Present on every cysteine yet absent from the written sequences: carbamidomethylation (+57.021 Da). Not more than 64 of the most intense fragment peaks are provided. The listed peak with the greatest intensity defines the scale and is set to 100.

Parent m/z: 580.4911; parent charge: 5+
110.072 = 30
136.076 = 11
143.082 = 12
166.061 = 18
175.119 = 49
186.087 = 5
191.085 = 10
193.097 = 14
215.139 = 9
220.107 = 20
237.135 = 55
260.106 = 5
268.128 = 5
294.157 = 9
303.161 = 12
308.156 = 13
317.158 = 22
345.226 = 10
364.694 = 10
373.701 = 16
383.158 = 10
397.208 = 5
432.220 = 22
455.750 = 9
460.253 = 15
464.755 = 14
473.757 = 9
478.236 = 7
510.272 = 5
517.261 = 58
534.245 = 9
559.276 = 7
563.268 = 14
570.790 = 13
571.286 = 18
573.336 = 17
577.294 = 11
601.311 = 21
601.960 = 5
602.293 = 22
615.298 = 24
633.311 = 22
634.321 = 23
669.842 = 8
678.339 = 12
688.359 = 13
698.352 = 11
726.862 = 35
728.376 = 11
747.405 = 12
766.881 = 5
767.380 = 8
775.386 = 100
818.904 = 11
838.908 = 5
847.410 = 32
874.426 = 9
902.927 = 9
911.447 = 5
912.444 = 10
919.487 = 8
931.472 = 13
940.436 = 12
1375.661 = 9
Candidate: VHTGTHLLSMQGSPGGHNRPGTLMAADR (prob. 0.99)
PTMs: none
Monoisotopic mass: 2897.4137 Da
Bond coverage: 16 of 27
Measured neutral mass: 2897.419 Da
Fragment ions:
- 775.386: y15²⁺
- 517.261: y15³⁺
- 237.135: b2
- 175.119: y1
- 726.862: y14²⁺
- 847.410: y17²⁺
- 110.072: Imm-H
- 615.298: b6-H2O
- 633.311: b6
- 317.158: b6²⁺
- 432.220: y4
- 601.311: y11²⁺
- 373.701: b7²⁺
- 464.755: b9-H2O²⁺
- 563.268: y5
- 308.156: b6-H2O²⁺
- 931.472: y9
- 143.082: internal-AA
- 698.352: y13²⁺
- 728.376: b7-H2O
- 818.904: y16²⁺
- 364.694: b7-H2O²⁺
- 215.139: internal-TL
- 473.757: b9²⁺
- 902.927: y18-NH3²⁺
- 767.380: y15-NH3²⁺ M+1
- 669.842: y12²⁺
- 478.236: b5-H2O
- 186.087: internal-QG
- 260.106: internal-MQ
- 838.908: y17-NH3²⁺
- 911.447: y18²⁺
- 766.881: y15-NH3²⁺

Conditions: The material is from Homo sapiens. MS/MS fragmentation: HCD.